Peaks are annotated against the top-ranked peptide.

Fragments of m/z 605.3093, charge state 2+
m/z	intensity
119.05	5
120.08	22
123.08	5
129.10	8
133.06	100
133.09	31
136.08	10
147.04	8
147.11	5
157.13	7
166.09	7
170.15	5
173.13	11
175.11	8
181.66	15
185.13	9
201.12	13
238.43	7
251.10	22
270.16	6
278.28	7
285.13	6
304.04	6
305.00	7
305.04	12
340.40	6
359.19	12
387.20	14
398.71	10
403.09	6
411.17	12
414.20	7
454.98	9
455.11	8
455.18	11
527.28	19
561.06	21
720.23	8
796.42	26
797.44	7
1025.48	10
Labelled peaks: 147.11 y1 +K; 359.19 y3 +PD; 527.28 y5 +PA; 796.42 y8 +PTA; 398.71 y8²⁺; 1025.48 y10 +ND; 185.13 b2 +LA; 414.20 b4 +ND; 129.10 y1-H2O; 157.13 a2
Call: LANDPTAPAPDK (prob. 90%)
Calculated mass: 1208.6037 Da; Precursor mass error: +0.3 ppm; Share of listed intensity explained: 21%; Bonds covered: 5 of 11; Protein: Diacyltrehalose acyltransferase Chp2 (chp2, O50440); Position in protein: 154-165; Measured neutral mass: 1208.604 Da; Order taken from the database: L1-A2, N3-D4, P5-A7, P8-A9, P10-D11

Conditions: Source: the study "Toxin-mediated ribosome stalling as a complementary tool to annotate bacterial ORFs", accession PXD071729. The sample under study is from Mycobacterium tuberculosis H37Rv. enzyme=trypsin. Data were collected on Orbitrap Eclipse.